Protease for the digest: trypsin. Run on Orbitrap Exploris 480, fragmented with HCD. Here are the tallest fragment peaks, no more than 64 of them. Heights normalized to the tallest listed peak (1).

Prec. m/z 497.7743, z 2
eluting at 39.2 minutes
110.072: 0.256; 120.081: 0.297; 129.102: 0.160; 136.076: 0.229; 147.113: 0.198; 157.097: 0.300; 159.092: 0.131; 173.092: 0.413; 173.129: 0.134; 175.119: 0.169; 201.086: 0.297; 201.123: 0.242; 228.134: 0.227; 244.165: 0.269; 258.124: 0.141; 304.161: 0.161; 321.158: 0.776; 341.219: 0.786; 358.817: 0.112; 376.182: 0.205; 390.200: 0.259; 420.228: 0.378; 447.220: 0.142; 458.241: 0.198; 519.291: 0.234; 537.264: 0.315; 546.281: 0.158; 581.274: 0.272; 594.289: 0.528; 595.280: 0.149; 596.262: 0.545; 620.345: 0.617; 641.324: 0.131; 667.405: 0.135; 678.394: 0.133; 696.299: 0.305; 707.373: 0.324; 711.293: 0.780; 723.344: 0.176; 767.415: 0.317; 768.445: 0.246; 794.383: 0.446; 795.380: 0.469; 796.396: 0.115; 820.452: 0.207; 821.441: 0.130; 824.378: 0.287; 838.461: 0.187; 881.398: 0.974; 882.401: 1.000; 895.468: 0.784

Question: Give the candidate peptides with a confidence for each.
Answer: VGAFTVVC[+71.0371]K
Posterior probability: 90%
Competing matches: nothing close

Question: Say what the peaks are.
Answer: [(895.468, "y_8"), (321.158, "y_2"), (620.345, "y_5"), (420.228, "y_3"), (767.415, "y_6"), (157.097, "b_2"), (120.081, "imm. F"), (519.291, "y_4"), (228.134, "b_3"), (820.452, "y_7-H2O"), (458.241, "b_5-H2O"), (147.113, "y_1"), (838.461, "y_7"), (129.102, "a_2")]